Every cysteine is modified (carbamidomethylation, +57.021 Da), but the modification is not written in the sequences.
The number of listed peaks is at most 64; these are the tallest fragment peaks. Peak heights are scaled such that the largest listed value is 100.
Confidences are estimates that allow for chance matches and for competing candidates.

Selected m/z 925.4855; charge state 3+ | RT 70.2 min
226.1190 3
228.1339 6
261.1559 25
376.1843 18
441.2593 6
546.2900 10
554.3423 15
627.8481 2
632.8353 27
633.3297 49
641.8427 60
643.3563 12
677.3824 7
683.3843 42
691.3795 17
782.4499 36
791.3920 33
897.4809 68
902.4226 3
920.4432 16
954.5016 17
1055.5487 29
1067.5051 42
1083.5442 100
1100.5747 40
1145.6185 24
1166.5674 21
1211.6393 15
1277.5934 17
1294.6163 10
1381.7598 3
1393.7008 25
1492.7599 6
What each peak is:
mz,ion
261.1559,y2
376.1843,y3
546.2900,y5
633.3297,y6
791.3920,y8
920.4432,y9
1067.5051,y10
1166.5674,y11
1294.6163,y12
1393.7008,y13
1492.7599,y14
441.2593,b4
554.3423,b5
683.3843,b6
782.4499,b7
897.4809,b8
954.5016,b9
1083.5442,b10
1211.6393,b11
641.8427,b12(2+)
1381.7598,b13
691.3795,b13(2+)
902.4226,y9-H2O
1277.5934,y12-NH3
632.8353,b12-H2O(2+)
1055.5487,a10
228.1339,int. QV
Peptide candidates: {"RGQVLEVDGEKAVVQVFEGTSGIDNK": "99%"}
Chemical formula: C119H196N34O42
Mass error: +3.6 ppm
Residues the ladder does not order: R1-V4, G19-T20, G22-I23, N25-K26

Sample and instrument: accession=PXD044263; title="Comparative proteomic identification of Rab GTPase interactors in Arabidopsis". Biological source: Arabidopsis thaliana. Sample conditions: strain: Col-0; material: roots; treatment: naphthyl acetic acid; dose: 5 µM; time: 3 days after treatment (17 days growth); medium: 0.3x Murashige and Skoog, 1% sucrose, liquid; extract: anti-GFP co-immunoprecipitation of crosslinked microsomes. Digested with trypsin. The spectra were recorded on Q Exactive.